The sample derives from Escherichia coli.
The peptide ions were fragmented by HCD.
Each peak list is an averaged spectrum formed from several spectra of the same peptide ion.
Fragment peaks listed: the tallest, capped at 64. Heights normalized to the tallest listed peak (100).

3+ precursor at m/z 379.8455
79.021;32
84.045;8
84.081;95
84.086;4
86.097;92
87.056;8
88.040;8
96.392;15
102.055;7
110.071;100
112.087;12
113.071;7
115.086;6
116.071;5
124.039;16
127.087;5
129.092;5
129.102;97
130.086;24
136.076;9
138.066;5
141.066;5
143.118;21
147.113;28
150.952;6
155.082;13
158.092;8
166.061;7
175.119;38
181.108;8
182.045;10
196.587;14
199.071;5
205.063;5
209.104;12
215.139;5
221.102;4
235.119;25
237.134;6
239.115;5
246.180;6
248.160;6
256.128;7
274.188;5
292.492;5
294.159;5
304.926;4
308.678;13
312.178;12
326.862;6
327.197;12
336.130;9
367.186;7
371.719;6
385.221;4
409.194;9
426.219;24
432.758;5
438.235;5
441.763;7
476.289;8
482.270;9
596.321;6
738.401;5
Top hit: DM[Oxidation]HAAGINHR
Confidence in the match: 99%
Next best: none in contention
Modified residues: oxidation on M2 | Elemental formula: C45H72N18O15S | Bonds covered: 6 of 9 | Stretches of unproven order: D1-M2, G6-I7
What each peak is:
86.097: immonium L/I
87.056: immonium N
88.040: a1
110.071: immonium H
112.087: immonium R-NH3
158.092: y1-NH3
175.119: y1
199.071: b2-CH4SO
292.492: y8^3+
312.178: y2
336.130: b3-CH4SO
409.194: y3-NH3
426.219: y3
438.235: y8^2+
596.321: y5
738.401: y7